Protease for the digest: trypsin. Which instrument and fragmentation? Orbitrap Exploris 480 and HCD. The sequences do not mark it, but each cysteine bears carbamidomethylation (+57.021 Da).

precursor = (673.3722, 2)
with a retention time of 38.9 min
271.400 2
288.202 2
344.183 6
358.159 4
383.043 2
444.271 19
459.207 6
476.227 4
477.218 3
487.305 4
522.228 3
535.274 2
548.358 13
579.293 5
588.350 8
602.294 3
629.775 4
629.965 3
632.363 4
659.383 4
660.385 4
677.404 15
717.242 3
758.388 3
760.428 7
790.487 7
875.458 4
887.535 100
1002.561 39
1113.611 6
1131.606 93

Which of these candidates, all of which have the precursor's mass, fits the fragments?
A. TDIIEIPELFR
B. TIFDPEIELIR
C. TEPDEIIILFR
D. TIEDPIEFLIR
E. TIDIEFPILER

D: TIEDPIEFLIR.

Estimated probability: 99%
Identified fragments: 288.202 -> y2 | 548.358 -> y4 | 677.404 -> y5 | 790.487 -> y6 | 887.535 -> y7 | 444.271 -> y7^2 | 1002.561 -> y8 | 1131.606 -> y9 | 344.183 -> b3 | 459.207 -> b4 | 659.383 -> y5-H2O | 1113.611 -> y9-H2O | 358.159 -> int. IED